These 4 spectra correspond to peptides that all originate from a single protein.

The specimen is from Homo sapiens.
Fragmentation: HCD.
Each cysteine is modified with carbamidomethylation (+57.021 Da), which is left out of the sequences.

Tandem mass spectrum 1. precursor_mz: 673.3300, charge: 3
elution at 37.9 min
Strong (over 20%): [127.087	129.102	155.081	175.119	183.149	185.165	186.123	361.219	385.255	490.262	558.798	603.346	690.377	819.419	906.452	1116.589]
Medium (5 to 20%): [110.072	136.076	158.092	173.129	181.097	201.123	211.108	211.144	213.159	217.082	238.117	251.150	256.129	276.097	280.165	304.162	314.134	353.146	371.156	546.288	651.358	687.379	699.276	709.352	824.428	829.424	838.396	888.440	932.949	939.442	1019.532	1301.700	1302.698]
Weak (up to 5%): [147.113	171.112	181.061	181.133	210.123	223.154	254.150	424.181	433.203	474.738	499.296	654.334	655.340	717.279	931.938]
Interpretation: PTDCGWGKPISESLESVR, probability 90%
Ions assigned: 175.119 y1; 361.219 y3; 490.262 y4; 603.346 y5; 690.377 y6; 819.419 y7; 906.452 y8; 1019.532 y9; 1116.589 y10; 558.798 y10(2+); 1301.700 y12; 651.358 y12(2+); 314.134 b3; 158.092 y1-NH3; 888.440 y8-H2O; 181.097 b2-H2O; 171.112 a2; 173.129 internal IS-CO; 183.149 internal PI-CO; 186.123 internal GK; 201.123 internal IS; 211.144 internal PI; 217.082 internal TD; 1302.698 y12 13C

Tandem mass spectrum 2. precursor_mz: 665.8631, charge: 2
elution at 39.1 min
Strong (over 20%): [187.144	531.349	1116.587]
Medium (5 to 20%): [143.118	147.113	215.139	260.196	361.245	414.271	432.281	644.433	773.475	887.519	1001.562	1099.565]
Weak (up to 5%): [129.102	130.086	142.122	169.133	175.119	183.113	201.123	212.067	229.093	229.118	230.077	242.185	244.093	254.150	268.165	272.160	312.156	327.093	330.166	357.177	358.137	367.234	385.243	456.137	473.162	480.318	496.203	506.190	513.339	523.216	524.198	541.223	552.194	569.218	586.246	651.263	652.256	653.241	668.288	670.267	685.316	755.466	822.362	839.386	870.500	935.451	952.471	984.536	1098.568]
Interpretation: TLDNNEIVATIK, probability 99%
Ions assigned: 147.113 y1; 260.196 y2; 361.245 y3; 432.281 y4; 531.349 y5; 644.433 y6; 773.475 y7; 887.519 y8; 1001.562 y9; 1116.587 y10; 215.139 b2; 330.166 b3; 129.102 y1-H2O; 130.086 y1-NH3; 242.185 y2-H2O; 414.271 y4-H2O; 513.339 y5-H2O; 755.466 y7-H2O; 870.500 y8-NH3; 984.536 y9-NH3; 1098.568 y10-H2O; 1099.565 y10-NH3; 312.156 b3-H2O; 541.223 b5-NH3; 670.267 b6-NH3; 952.471 b9-H2O; 187.144 a2; 201.123 internal LD-CO; 229.093 internal NN; 229.118 internal LD; 230.077 internal DN; 244.093 internal NE; 254.150 internal VAT-H2O; 272.160 internal VAT; 357.177 internal NEI; 358.137 internal NNE; 385.243 internal IVAT; 473.162 internal DNNE

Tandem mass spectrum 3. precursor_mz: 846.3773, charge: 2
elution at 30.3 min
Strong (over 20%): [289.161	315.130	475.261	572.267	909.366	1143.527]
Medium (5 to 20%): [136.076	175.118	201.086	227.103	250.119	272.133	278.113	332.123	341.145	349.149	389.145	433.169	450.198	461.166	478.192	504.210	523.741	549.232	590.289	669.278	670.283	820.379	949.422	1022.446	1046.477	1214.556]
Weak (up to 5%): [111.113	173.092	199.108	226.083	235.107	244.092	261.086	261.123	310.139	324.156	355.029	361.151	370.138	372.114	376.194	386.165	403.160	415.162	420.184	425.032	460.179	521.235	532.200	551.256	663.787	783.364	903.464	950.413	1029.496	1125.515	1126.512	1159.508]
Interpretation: AENYAPPETEDVSNR, probability 99%
Ions assigned: 175.118 y1; 289.161 y2; 376.194 y3; 475.261 y4; 590.289 y5; 820.379 y7; 949.422 y8; 1046.477 y9; 523.741 y9(2+); 1143.527 y10; 572.267 y10(2+); 1214.556 y11; 201.086 b2; 315.130 b3; 478.192 b4; 549.232 b5; 272.133 y2-NH3; 1125.515 y10-H2O; 460.179 b4-H2O; 461.166 b4-NH3; 532.200 b5-NH3; 173.092 a2; 450.198 a4; 521.235 a5; 199.108 internal PE-CO; 226.083 internal EN-H2O; 227.103 internal PE; 235.107 internal YA; 244.092 internal EN; 250.119 internal NY-CO; 278.113 internal NY; 324.156 internal PPE; 349.149 internal NYA; 136.076 Y immonium; 1126.512 y10-H2O 13C

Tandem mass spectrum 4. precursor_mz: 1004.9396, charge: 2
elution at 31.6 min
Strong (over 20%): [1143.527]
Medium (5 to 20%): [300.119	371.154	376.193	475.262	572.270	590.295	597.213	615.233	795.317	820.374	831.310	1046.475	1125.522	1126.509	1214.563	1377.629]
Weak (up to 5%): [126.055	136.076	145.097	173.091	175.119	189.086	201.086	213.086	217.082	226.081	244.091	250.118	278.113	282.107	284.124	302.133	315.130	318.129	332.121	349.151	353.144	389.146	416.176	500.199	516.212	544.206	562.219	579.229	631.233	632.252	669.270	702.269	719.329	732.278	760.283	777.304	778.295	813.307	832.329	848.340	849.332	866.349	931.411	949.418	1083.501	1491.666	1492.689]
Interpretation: SETAENYAPPETEDVSNR, probability 99%
Ions assigned: 175.119 y1; 376.193 y3; 475.262 y4; 590.295 y5; 719.329 y6; 820.374 y7; 949.418 y8; 1046.475 y9; 1143.527 y10; 572.270 y10(2+); 1214.563 y11; 1377.629 y12; 1491.666 y13; 217.082 b2; 318.129 b3; 632.252 b6; 795.317 b7; 866.349 b8; 931.411 y8-H2O; 1125.522 y10-H2O; 1126.509 y10-NH3; 300.119 b3-H2O; 371.154 b4-H2O; 500.199 b5-H2O; 777.304 b7-H2O; 778.295 b7-NH3; 848.340 b8-H2O; 849.332 b8-NH3; 189.086 a2; 145.097 internal TA-CO; 173.091 internal TA; 201.086 internal AE; 226.081 internal EN-H2O; 244.091 internal EN; 250.118 internal NY-CO; 278.113 internal NY; 284.124 internal ETA-H2O; 302.133 internal ETA; 315.130 internal AEN; 349.151 internal NYA; 416.176 internal TAEN; 669.270 internal PPETED; 136.076 Y immonium

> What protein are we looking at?
Sperm acrosome membrane-associated protein 1 (SPACA1, Q9HBV2).

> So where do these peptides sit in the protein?
SETAENYAPPETEDVSNR (56-73), AENYAPPETEDVSNR (59-73), PTDCGWGKPISESLESVR (118-135), TLDNNEIVATIK (185-196).

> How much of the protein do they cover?
covered=48; length=294 residues; coverage=16%